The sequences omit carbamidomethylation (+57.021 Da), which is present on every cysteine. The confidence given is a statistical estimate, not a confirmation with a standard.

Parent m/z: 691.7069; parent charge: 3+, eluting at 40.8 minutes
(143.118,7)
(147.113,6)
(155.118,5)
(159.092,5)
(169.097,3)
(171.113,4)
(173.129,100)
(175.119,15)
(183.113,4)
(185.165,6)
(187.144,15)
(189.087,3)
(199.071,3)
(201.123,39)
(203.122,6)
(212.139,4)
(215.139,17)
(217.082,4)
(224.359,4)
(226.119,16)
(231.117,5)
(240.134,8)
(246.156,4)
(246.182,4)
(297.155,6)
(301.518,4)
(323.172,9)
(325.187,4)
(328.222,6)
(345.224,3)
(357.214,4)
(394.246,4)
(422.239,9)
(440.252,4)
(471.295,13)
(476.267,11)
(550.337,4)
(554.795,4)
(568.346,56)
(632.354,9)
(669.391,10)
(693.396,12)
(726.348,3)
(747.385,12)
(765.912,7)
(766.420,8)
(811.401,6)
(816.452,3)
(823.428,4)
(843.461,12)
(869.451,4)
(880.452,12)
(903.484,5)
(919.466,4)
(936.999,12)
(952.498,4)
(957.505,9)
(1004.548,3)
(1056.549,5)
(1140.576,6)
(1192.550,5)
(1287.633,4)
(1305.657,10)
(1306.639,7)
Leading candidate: TVLNN[Deamidated]TRTPATSFTPPQVK (confidence 80%); TVLN[Deamidated]NTRTPATSFTPPQVK (confidence 10%)
Organism: Streptomyces peucetius; Precursor neutral mass: 2072.099 Da
Peak annotations, assuming the first: y1+ 147.113 | y2+ 246.182 | y4+ 471.295 | y5+ 568.346 | y6+ 669.391 | y7+ 816.452 | y8+ 903.484 | y9+ 1004.548 | y14++ 765.912 | y15++ 823.428 | y16++ 880.452 | y17++ 936.999 | b2+ 201.123 | y3-NH3+ 357.214 | b2-H2O+ 183.113 | a2+ 173.129 | int PA 169.097 | int TS 189.087 | int N[Deamidated]T-H2O 199.071 | int N[Deamidated]T 217.082 | int PQ 226.119 | int PPQ 323.172 | int PQV 325.187 | int PPQV 422.239 | y14++ isotope 766.420

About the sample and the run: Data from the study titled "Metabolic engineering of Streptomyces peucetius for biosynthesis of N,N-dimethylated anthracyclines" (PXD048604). The sample originates from Streptomyces peucetius subsp. caesius. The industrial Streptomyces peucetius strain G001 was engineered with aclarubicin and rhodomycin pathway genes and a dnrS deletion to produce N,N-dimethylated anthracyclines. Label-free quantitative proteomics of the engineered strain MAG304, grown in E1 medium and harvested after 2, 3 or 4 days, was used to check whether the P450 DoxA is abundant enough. For digestion, trypsin was used. MS instrument: Q Exactive HF | fragmentation: HCD.